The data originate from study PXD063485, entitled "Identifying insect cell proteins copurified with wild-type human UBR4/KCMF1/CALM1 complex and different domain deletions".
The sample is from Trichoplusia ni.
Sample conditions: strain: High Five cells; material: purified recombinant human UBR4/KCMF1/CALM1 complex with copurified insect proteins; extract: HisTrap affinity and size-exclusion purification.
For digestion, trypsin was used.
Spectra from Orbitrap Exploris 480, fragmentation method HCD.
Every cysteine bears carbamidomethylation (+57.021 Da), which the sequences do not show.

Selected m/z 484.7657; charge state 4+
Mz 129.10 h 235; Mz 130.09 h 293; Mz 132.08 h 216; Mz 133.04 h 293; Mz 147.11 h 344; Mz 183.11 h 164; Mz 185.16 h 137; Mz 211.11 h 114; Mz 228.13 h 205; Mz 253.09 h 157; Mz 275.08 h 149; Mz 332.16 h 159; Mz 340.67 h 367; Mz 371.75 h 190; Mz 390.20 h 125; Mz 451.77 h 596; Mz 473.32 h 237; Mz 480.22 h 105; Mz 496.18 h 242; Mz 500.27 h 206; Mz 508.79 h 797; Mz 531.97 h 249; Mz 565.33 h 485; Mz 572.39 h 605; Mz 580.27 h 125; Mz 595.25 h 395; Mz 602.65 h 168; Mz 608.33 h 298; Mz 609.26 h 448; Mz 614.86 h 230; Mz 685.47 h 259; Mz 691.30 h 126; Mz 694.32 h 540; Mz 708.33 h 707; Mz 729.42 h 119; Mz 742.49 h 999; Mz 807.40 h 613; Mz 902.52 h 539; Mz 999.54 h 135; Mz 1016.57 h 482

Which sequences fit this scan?
* LNDHEVVINCGIVRGLK - 99%

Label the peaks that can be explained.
{"y1-H2O": 129.10, "y1-NH3": 130.09, "imm. C(cam)": 133.04, "y1": 147.11, "b2-NH3": 211.11, "b2": 228.13, "DH internal": 253.09, "NC internal": 275.08, "y7++": 371.75, "y8++": 451.77, "y4": 473.32, "b4": 480.22, "NDHE internal": 496.18, "y9-NH3++": 500.27, "y9++": 508.79, "y14+++": 531.97, "y10++": 565.33, "y5": 572.39, "y16+++": 608.33, "b5": 609.26, "y11++": 614.86, "y6": 685.47, "b6-NH3": 691.30, "b6": 708.33, "y7": 742.49, "b7": 807.40, "y8": 902.52, "y9-NH3": 999.54, "y9": 1016.57}